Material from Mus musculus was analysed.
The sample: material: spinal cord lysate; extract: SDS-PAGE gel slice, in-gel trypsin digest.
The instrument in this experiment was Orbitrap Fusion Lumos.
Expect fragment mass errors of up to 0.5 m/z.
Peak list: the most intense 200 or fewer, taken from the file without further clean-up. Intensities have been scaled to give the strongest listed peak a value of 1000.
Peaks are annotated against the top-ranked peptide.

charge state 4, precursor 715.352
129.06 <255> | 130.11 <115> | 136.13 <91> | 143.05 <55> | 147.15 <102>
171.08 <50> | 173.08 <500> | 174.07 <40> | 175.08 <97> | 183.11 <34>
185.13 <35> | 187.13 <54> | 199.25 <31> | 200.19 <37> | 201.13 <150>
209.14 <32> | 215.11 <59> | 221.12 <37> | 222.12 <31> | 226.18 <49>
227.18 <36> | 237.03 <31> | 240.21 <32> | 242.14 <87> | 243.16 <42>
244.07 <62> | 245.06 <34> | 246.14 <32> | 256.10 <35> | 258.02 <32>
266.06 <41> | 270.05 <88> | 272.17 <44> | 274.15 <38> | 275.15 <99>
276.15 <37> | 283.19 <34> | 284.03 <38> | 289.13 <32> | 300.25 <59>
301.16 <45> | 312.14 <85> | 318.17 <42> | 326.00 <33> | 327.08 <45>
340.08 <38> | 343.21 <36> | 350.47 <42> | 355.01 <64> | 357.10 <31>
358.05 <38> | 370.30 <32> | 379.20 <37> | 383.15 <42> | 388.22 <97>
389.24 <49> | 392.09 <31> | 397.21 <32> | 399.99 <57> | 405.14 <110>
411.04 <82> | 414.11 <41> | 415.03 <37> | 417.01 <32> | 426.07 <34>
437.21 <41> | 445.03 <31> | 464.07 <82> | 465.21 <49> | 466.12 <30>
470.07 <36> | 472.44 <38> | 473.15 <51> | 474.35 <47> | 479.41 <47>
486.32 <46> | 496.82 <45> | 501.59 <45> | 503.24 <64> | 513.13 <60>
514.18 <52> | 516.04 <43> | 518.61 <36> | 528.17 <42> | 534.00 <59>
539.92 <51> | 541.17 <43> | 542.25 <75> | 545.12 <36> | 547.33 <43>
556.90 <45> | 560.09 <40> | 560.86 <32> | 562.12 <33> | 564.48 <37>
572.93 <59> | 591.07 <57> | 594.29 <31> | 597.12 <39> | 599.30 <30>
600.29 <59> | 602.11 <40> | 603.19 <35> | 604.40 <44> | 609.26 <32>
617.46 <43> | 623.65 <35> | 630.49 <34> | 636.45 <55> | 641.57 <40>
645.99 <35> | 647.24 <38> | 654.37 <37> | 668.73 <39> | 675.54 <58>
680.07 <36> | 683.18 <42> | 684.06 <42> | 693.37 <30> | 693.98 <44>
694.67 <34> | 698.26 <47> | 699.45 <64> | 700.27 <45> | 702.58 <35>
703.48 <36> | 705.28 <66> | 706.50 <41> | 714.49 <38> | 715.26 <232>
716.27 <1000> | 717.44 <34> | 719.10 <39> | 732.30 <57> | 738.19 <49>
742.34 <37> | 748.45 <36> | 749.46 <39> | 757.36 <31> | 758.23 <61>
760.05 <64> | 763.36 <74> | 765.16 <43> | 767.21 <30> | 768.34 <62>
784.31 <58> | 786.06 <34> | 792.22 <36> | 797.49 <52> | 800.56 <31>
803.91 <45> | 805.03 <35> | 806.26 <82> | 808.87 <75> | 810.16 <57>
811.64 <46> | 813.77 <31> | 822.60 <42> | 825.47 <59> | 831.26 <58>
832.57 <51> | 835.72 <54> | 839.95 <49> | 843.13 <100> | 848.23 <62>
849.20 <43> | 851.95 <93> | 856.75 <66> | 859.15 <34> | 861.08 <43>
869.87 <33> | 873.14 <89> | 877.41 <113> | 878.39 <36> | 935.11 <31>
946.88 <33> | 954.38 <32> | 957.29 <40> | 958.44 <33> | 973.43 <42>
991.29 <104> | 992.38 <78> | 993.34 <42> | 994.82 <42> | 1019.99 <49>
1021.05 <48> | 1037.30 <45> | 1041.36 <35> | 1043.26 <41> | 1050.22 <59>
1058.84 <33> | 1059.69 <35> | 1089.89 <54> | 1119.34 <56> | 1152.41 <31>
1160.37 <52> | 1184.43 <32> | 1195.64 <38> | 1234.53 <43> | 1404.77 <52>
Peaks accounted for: 129.06 = y1-H2O, 136.13 = imm Y, 147.15 = y1, 173.08 = a2, 183.11 = b2-H2O, 201.13 = b2, 270.05 = b3-H2O, 275.15 = y2, 388.22 = y3, 503.24 = y4, 572.93 = b11-H3PO4++, 600.29 = y5-H2O, 705.28 = y6, 806.26 = y7, 808.87 = y15++, 877.41 = y8 or y16++, 991.29 = y9 or b18++, 1234.53 = y11, 1404.77 = y13
Best match: SLSTSGES(ph)LYHVLGLDKNATSDDIKK 0.50; SLSTS(ph)GESLYHVLGLDKNATSDDIKK 0.15; SLSTSGESLY(ph)HVLGLDKNATSDDIKK 0.15; SLS(ph)TSGESLYHVLGLDKNATSDDIKK 0.10
The peaks do not settle the modification site.
Organism: Mus musculus
Precursor neutral mass: 2857.379 Da